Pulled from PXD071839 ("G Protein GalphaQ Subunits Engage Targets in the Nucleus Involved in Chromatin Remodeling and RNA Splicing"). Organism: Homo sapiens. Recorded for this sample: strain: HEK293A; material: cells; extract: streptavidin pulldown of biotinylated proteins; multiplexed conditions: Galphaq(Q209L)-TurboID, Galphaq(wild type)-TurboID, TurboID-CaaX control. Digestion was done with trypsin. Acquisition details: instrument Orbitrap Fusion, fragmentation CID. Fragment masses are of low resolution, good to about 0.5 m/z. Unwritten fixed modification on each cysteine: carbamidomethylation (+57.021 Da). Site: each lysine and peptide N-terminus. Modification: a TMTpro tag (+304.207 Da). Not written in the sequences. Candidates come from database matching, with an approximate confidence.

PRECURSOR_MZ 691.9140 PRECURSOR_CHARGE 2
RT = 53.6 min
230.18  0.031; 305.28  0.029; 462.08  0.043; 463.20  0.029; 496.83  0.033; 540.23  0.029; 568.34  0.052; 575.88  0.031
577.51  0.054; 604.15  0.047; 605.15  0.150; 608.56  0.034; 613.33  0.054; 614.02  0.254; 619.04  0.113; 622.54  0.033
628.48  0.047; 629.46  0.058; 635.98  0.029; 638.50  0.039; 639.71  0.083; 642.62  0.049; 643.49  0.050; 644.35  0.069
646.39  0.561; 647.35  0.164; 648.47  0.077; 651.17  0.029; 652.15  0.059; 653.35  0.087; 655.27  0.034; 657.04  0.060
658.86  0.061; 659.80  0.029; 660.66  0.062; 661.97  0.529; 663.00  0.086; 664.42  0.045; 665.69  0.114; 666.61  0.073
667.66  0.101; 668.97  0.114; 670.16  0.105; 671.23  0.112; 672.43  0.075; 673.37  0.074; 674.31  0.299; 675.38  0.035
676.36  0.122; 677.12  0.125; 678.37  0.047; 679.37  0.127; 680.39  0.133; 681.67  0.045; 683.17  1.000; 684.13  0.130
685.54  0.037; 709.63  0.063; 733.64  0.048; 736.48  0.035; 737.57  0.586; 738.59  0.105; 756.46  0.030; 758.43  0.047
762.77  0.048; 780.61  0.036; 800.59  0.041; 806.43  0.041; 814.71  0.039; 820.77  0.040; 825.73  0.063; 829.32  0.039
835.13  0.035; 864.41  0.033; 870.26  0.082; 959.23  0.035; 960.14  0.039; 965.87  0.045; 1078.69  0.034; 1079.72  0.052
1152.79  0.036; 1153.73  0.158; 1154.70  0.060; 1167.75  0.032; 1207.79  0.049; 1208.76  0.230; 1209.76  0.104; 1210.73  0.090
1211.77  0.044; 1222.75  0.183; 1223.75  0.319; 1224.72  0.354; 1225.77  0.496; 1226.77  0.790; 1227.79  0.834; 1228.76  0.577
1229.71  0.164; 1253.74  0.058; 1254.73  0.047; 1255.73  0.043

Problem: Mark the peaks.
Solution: 646.39 -> y6, 737.57 -> b1 +K, 1079.72 -> b5, 1208.76 -> b6 +E, 605.15 -> b6++, 709.63 -> a1, 683.17 -> prec-H2O++, 647.35 -> y6 isotope, 738.59 -> b1 isotope, 1209.76 -> b6 isotope

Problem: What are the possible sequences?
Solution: KPSASER (prob. 0.85)

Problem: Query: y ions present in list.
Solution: y6.